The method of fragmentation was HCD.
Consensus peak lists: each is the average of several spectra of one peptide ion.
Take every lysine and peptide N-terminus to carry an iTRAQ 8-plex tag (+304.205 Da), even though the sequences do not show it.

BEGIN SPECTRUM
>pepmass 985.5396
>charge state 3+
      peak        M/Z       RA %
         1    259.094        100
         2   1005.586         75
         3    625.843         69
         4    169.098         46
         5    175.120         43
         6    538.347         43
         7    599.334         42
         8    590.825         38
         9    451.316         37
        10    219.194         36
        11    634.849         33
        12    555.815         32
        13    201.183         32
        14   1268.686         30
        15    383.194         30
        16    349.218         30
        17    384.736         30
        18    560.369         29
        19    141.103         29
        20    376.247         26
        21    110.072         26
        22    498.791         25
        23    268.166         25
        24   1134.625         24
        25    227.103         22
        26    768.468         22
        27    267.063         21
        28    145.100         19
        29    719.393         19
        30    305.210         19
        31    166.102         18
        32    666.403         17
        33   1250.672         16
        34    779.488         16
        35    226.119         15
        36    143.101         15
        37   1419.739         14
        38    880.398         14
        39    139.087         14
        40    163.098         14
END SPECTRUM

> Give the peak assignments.
1005.586 (y6); 625.843 (b10-H2O 2+); 169.098 (internal-AP); 538.347 (y2); 599.334 (b9 2+); 451.316 (y1); 634.849 (b10 2+); 555.815 (b8 2+); 1268.686 (b10); 383.194 (internal-PAVD); 349.218 (b4 2+); 384.736 (b5 2+); 560.369 (b3); 141.103 (internal-AP-CO); 376.247 (b1); 110.072 (imm H); 498.791 (b7 2+); 268.166 (internal-PAV); 1134.625 (y7); 227.103 (internal-EP); 768.468 (b5); 305.210 (whole tag); 666.403 (y3); 1250.672 (b10-H2O); 779.488 (y4)

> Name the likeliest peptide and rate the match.
AIAHALDNSAPAVDGIEPELQSK
Confidence: confident, 99%
Close rivals: nothing close

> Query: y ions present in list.
y1, y2, y3, y4, y6 and y7.

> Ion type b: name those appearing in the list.
b1, b3, b4, b5, b7, b8, b9 and b10.

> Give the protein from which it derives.
NADH-quinone oxidoreductase subunit G (nuoG, P33602), residues 460 to 482.

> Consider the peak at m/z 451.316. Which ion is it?
The peak at m/z 451.316 is assigned to y1, which represents the last residue (K), charge 1+.